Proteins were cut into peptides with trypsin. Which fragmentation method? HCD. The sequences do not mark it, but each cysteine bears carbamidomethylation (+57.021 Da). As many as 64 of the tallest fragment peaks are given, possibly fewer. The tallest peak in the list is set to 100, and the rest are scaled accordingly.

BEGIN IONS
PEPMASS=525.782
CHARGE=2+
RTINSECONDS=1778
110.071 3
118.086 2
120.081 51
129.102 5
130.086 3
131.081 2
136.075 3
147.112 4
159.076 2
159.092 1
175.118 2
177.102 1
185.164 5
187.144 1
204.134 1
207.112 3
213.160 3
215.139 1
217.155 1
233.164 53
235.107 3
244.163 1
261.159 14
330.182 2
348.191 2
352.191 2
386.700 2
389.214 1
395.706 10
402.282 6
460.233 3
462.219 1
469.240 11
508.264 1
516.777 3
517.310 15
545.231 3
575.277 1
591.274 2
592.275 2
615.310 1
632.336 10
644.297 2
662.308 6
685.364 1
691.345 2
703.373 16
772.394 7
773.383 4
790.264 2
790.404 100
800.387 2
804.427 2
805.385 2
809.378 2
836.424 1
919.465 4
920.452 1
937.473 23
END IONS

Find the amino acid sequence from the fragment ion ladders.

Given a precursor m/z of 525.782 and a charge of 2+, the neutral mass equals 1049.549 Da.

The y ions, taken from the C-terminus, build up from water plus a proton (19.018):
y1 147.112: +128.094 = K
y3 402.282: +255.170 = a mass that would fit R + V
y4 517.310: +115.028 = D
y5 632.336: +115.026 = D
y6 703.373: +71.037 = A
y7 790.404: +87.031 = S
y8 937.473: +147.069 = F
From the final y ion to the whole peptide (MH+): 113.08 = L/I

b series, read from the N-terminus, starting from a proton (1.007):
b2 261.159: +260.152 = a mass that would fit F + L/I
b3 348.191: +87.032 = S
b? 805.385: +457.194 = a stretch of undetermined residues
From the last b ion up to MH+ less water: 227.16 = a mass that would fit K + V

Across the two ladders, b 805.385 to the complement of y 402.282: 156.10 = R
Across the two ladders, b 805.385 to the complement of y 147.112: 99.07 = V

LFSADDRVK matches; calculated mass 1049.551 Da. The mass differences alone cannot distinguish L from I.

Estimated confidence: secure, 99%
Annotated peaks: [(790.404, "y7+"), (233.164, "a2+"), (120.081, "immonium F"), (937.473, "y8+"), (703.373, "y6+"), (517.310, "y4+"), (261.159, "b2+"), (469.240, "y8++"), (632.336, "y5+"), (395.706, "y7++"), (772.394, "y7-H2O+"), (402.282, "y3+"), (129.102, "y1-H2O+"), (147.112, "y1+"), (773.383, "y7-NH3+"), (919.465, "y8-H2O+"), (207.112, "int(FS-CO)"), (516.777, "p-H2O++"), (460.233, "y8-H2O++"), (235.107, "int(FS)"), (130.086, "y1-NH3+"), (131.081, "int(SA-CO)"), (348.191, "b3+"), (386.700, "y7-H2O++"), (805.385, "b7+"), (330.182, "b3-H2O+"), (159.076, "int(SA)"), (352.191, "y6++"), (920.452, "y8-NH3+"), (615.310, "y5-NH3+"), (685.364, "y6-H2O+")]